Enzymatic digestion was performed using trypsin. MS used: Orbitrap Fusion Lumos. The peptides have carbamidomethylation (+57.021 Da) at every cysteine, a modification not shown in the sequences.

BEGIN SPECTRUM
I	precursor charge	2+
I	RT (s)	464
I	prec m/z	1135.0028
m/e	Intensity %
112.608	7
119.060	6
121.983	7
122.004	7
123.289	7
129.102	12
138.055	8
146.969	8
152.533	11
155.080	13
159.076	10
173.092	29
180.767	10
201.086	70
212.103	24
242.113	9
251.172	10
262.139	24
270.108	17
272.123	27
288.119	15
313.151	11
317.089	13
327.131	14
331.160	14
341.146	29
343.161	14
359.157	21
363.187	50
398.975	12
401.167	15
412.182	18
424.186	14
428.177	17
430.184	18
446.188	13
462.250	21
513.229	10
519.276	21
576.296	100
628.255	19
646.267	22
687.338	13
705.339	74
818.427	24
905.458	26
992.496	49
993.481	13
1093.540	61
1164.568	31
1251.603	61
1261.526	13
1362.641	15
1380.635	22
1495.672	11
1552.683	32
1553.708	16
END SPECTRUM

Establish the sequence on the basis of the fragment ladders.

In neutral form, the 2+ precursor at m/z 1135.0028 has a mass of 2267.991 Da.

y series, read from the C-terminus, starting from water plus a proton (19.018):
y2 262.139: +243.121 = maybe D + K, or R + S; order not shown
y3 363.187: +101.048 = T
y4 462.250: +99.063 = V
y5 519.276: +57.026 = G
y6 576.296: +57.020 = G
y7 705.339: +129.043 = E
y8 818.427: +113.088 = L/I
y9 905.458: +87.031 = S
y10 992.496: +87.038 = S
y11 1093.540: +101.044 = T
y12 1164.568: +71.028 = A
y13 1251.603: +87.035 = S
y14 1380.635: +129.032 = E
y15 1495.672: +115.037 = D
y16 1552.683: +57.011 = G
How far from the last y ion to MH+? 716.32 = a gap, left open

For the b series, read from the N-terminus and start from a proton (1.007):
b2 201.086: +200.079 = maybe A + E; order not shown
b3 272.123: +71.037 = A
b4 359.157: +87.034 = S
b ion 646.267: +287.110 = maybe T + W; order not shown

Joining the ladders at b 646.267 and y 1552.683: 71.06 = A

The steps fix {200.079}AS{287.110}AGDESATSSLEGGVT{243.121}, where a mass stands for residues that they leave open. I and L are not distinguished.

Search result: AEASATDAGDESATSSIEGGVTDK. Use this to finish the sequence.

200.079 = AE (calculated 200.080)
287.110 = ATD (calculated 287.112)
243.121 = DK (calculated 243.122)
Its calculated mass is 2267.988 Da, and the precursor gives 2267.991.

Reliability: near certain, 99%
Ion assignments: 129.102 = y1-H2O, 159.076 = AS internal, 173.092 = a2, 201.086 = b2, 262.139 = y2, 270.108 = EAS-H2O internal, 272.123 = b3, 288.119 = EAS internal, 331.160 = a4, 341.146 = b4-H2O, 343.161 = EGGV internal, 359.157 = b4, 363.187 = y3, 412.182 = b5-H2O, 462.250 = y4, 513.229 = b6-H2O, 519.276 = y5, 576.296 = y6, 628.255 = b7-H2O, 646.267 = b7, 687.338 = y7-H2O, 705.339 = y7, 818.427 = y8, 905.458 = y9, 992.496 = y10, 1093.540 = y11, 1164.568 = y12, 1251.603 = y13, 1362.641 = y14-H2O, 1380.635 = y14, 1495.672 = y15, 1552.683 = y16